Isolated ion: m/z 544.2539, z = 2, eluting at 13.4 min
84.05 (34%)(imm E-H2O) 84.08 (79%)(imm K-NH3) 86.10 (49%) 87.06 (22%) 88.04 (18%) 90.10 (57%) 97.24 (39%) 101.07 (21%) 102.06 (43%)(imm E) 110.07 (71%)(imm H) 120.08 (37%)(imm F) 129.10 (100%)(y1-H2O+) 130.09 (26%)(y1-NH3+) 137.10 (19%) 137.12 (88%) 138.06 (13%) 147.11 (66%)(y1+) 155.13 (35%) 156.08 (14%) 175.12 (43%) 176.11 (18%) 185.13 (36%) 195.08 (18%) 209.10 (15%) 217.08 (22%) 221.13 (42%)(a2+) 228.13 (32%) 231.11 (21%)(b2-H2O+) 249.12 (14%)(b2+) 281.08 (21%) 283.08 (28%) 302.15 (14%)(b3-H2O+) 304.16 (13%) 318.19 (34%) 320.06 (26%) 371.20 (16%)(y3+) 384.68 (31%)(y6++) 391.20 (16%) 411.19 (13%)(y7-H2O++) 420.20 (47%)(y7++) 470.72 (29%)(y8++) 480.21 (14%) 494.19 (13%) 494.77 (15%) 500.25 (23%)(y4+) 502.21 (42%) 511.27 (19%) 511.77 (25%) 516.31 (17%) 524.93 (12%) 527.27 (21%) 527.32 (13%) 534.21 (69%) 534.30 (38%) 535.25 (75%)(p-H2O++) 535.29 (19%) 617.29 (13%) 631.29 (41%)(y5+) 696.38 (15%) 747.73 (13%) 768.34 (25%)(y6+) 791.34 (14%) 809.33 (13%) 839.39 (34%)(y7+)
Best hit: FTAHMESHK (99%)
Modifications: none; Theoretical neutral mass: 1086.4917 Da; Mass error: +1.5 ppm; Intensity explained: 45%; Bond coverage: 7 of 8; Residues whose order the peaks leave open: S7-H8

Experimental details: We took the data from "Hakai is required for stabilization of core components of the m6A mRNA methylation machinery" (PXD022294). The analysed material came from Drosophila melanogaster. Sample details: strain: S2R+; material: cells; silac mix: Hakai knockdown (heavy) vs lacZ control knockdown (light), forward. Cleaved with trypsin. Run on Q Exactive Plus, fragmented with HCD.